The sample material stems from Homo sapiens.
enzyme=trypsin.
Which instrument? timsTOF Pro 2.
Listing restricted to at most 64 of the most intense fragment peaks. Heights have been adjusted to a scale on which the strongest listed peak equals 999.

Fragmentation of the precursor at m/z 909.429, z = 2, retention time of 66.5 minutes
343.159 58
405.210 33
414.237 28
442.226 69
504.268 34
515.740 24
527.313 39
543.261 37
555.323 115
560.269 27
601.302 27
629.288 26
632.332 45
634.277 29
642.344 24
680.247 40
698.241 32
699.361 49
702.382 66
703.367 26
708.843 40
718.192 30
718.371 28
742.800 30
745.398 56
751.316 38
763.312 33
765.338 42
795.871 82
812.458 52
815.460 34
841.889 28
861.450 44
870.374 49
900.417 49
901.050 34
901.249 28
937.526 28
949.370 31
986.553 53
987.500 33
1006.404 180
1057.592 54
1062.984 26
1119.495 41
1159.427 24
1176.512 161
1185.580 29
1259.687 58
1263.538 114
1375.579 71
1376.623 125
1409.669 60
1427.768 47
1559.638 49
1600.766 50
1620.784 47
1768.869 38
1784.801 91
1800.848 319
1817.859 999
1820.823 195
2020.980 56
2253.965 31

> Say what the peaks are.
343.16 = b(3), 442.23 = b(4), 527.31 = a(5), 555.32 = b(5), 634.28 = y(5), 642.34 = b(6), 699.36 = b(7), 812.46 = b(8), 900.42 = precursor-H2O++, 949.37 = y(8), 1006.40 = y(9), 1119.50 = y(10), 1176.51 = y(11), 1263.54 = y(12), 1376.62 = y(13)

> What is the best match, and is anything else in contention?
VENVLSGLGEDASNEER
How sure: 0.99

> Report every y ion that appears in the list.
y5, y8, y9, y10, y11, y12 and y13.

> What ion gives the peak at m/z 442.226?
The peak at m/z 442.226 belongs to b(4), i.e. the first 4 residues (VENV), charge 1+.

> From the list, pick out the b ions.
b3, b4, b5, b6, b7 and b8.

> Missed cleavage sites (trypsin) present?
No, none.